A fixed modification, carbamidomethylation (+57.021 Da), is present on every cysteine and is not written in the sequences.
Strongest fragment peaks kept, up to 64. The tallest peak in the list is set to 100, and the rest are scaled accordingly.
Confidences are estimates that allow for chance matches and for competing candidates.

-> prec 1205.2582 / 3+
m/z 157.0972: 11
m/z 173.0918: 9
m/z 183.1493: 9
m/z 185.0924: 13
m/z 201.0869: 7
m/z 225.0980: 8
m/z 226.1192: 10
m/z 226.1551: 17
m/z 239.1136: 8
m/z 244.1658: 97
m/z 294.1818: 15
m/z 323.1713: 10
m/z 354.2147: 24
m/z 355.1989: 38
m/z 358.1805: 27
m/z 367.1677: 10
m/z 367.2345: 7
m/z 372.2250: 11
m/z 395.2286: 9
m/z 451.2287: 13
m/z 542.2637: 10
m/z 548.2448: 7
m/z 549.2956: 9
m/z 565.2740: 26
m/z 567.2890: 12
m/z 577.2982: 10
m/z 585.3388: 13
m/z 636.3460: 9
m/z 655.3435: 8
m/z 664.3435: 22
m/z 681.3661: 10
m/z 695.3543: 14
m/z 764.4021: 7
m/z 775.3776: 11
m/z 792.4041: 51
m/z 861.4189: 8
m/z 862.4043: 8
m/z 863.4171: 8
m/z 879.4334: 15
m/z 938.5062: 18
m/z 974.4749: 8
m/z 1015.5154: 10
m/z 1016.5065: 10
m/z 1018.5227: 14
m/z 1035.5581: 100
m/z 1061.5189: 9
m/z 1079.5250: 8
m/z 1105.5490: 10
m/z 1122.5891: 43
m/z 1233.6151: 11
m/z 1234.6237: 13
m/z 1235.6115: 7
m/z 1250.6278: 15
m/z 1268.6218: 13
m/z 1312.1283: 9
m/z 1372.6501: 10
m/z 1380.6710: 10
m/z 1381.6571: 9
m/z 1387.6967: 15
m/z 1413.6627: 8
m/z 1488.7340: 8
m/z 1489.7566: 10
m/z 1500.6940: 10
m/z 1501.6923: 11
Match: EAPSPLM(ox)IHSPQMSQFQSLTHQSPPQQNVQPK, strong, 90%
Calculated mass: 3612.7453 Da | Backbone bonds with an ion: 10 of 31 | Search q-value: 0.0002 | Protein match: Bromodomain-containing protein 4 (BRD4, O60885)
Identified fragments:
ion	m/z
internal-PS-CO	157.0972
a2	173.0918
internal-PS	185.0924
b2	201.0869
internal-HS	225.0980
internal-PQ	226.1192
y2-H2O	226.1551
internal-TH	239.1136
y2	244.1658
internal-PPQ	323.1713
y3-H2O	354.2147
y3-NH3	355.1989
internal-PLM(ox)	358.1805
b4-H2O	367.1677
y3	372.2250
internal-PSPL	395.2286
internal-PPQQ	451.2287
internal-PSPLM(ox)	542.2637
internal-PPQQN	565.2740
internal-PQQNV	567.2890
b6-H2O	577.2982
y5	585.3388
internal-PSPLM(ox)I	655.3435
internal-PPQQNV	664.3435
internal-PLM(ox)IHS	695.3543
y8	938.5062
b9-H2O	974.4749
b10-CH4SO	1015.5154
y9-NH3	1018.5227
y9	1035.5581
b10-H2O	1061.5189
b10	1079.5250
y10-NH3	1105.5490
y10	1122.5891
y11-NH3	1233.6151
y11-NH3 M+1	1234.6237
y12	1387.6967
y13	1488.7340

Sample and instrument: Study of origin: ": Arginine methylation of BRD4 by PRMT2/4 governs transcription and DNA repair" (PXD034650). Source species: Homo sapiens. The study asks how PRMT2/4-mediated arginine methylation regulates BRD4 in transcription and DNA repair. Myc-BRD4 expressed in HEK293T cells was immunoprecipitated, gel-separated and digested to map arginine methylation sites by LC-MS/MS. Sample conditions: strain: HEK293T; material: Myc-BRD4 immunoprecipitate gel band; genotype: overexpression of Myc-BRD4. Proteins were cut into peptides with trypsin. Fragmentation: HCD; instrument: Orbitrap Fusion Lumos.